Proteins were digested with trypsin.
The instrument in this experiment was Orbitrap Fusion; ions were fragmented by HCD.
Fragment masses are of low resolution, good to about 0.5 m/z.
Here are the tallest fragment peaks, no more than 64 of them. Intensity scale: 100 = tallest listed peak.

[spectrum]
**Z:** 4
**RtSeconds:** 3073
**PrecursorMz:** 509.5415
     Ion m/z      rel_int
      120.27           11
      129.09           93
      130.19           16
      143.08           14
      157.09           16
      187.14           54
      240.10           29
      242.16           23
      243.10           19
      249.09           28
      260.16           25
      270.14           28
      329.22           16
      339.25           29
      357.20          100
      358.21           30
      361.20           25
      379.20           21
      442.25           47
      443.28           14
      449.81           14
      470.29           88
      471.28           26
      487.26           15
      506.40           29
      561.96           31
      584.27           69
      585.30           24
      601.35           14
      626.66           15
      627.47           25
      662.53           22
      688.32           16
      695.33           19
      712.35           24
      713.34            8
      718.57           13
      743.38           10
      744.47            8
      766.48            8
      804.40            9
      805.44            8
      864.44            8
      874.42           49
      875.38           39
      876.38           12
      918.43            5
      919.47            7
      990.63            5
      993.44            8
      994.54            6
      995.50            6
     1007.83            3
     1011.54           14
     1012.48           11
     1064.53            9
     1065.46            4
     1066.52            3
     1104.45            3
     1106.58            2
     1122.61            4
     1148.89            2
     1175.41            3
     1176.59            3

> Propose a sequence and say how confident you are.
RISINQALQHPFIQEKI
Confidence in the match: 99%
Runners-up: none found

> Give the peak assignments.
357.20 b3, 129.09 a1, 470.29 b4, 584.27 b5, 874.42 y7, 442.25 y11³⁺ or a4, 358.21 b3 iso1, 506.40 y8²⁺, 339.25 b3-H2O, 270.14 b2, 471.28 b4 iso1, 260.16 y2, 712.35 b6, 585.30 b5 iso1, 242.16 a2 or y2-H2O, 662.53 y11²⁺, 695.33 b6-NH3, 329.22 a3, 1011.54 y8, 1012.48 y8 iso1, 713.34 b6 iso1, 1122.61 y9-NH3

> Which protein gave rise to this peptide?
Serine/threonine-protein kinase PRP4 homolog (prp4k.S, Q5XGS7), residues 975 to 991; it is shared, with other genes numbering 2.

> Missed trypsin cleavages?
2 altogether: after R1 and K16.

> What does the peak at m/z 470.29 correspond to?
m/z 470.29 is due to b4, that is, the first 4 residues (RISI), charge 1+.